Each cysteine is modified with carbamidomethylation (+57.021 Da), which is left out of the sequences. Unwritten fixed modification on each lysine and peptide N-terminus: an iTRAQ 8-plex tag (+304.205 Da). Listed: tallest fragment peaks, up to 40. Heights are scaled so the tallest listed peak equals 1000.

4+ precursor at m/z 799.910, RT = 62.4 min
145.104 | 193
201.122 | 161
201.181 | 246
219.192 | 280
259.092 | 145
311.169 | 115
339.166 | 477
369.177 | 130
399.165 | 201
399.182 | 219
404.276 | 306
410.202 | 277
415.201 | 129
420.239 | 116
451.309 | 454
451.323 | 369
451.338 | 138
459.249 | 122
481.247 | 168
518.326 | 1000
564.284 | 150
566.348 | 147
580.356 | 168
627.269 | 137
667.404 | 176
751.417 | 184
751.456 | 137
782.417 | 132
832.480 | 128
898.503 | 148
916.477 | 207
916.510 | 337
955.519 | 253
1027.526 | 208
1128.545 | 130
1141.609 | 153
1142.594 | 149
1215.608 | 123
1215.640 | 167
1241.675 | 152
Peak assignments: 399.165: internal PWD, 404.276: b1, 451.323: y1, 518.326: b2, 580.356: y2, 667.404: y3, 782.417: y4, 916.477: b5, 1128.545: y7, 1215.640: b8
Suggested sequence: VNPWDIDAVADALSLALTMNDSEK
ID confidence: very likely
Could also be: none
Mods: only the fixed ones | Monoisotopic mass: 3195.6583 Da | Backbone bonds with an ion: 9 of 23 | Neutral mass: 3195.611 Da | Order taken from the database: P3-D5, I6-A8, V9-L17, T18-N20

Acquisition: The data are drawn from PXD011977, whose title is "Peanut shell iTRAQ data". Organism: Arachis hypogaea. Sample details: run type: fraction series; material: shell; extract: high-pH reversed-phase peptide fraction; itraq channels: mixed treatment conditions. The proteins underwent trypsin digestion. Tandem mass spectra were obtained on TripleTOF 5600.